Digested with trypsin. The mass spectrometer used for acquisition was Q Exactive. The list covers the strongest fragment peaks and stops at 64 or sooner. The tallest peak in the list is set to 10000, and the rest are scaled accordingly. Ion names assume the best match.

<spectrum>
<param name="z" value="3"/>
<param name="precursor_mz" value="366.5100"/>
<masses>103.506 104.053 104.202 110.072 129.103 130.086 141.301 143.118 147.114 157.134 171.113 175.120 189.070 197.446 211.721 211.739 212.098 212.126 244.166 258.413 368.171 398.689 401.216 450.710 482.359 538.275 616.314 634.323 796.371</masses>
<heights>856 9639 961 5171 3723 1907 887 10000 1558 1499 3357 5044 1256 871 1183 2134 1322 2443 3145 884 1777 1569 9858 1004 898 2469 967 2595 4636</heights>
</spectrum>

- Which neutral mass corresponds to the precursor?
  1096.508 Da. Working: subtract the proton mass 1.00728 from the m/z, then multiply by 3.

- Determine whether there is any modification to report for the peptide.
  No reportable modification.

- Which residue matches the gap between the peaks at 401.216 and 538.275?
  For a gap of 137.059, the match is histidine (H), with residue mass 137.059.

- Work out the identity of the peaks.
  y1 (175.120), y3 (401.216), y4 (538.275), y7 (796.371), y7^2 (398.689), b2 (189.070), internal GL-CO (143.118), internal GL (171.113), imm M (104.053), imm H (110.072)

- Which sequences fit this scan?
  MGLSGNHPER
Reliability: 0.99

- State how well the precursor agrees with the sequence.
  Error in ppm: -0.2 (calculated m/z 366.5101).

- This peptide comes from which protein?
  ATP-dependent RecD2 DNA helicase (recD2, O34481), residues 219 to 228.

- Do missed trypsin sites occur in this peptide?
  Count: 0.